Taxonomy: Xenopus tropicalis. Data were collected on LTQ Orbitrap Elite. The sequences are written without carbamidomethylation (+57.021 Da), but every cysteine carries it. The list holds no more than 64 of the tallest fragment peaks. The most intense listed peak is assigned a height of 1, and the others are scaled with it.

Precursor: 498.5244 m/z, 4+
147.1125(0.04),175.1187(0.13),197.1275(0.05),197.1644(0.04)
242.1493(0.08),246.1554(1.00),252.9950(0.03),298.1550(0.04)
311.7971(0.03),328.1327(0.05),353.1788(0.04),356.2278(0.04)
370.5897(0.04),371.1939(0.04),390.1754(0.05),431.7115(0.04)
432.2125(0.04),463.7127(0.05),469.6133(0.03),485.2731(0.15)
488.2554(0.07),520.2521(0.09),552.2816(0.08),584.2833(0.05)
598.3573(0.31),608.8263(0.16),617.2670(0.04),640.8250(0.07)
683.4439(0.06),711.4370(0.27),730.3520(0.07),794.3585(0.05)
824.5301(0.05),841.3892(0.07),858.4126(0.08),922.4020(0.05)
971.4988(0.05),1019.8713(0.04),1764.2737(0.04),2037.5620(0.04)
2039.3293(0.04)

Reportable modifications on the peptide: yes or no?
Yes, this peptide has oxidation on M11.

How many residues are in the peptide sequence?
A total of 16 residues.

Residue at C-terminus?
R, that is, arginine.

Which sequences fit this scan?
KVQEILLQIFM[+15.9949]DRDAR
Confidence in the match: secure, 99%

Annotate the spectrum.
175.1187 [y1], 242.1493 [internal LQ], 246.1554 [y2], 353.1788 [internal QEI-18], 356.2278 [b3], 371.1939 [internal QEI], 390.1754 [y6^2], 431.7115 [y7-64^2], 432.2125 [y7-64^2 13C], 463.7127 [y7^2], 485.2731 [b4], 488.2554 [y8-64^2], 520.2521 [y8^2], 552.2816 [y9-64^2], 584.2833 [y9^2], 598.3573 [b5], 608.8263 [y10-64^2], 640.8250 [y10^2], 683.4439 [a6], 711.4370 [b6], 824.5301 [b7]

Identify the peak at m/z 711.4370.
The ion observed at m/z 711.4370 is b6. It represents the first 6 residues (KVQEIL), charge 1+.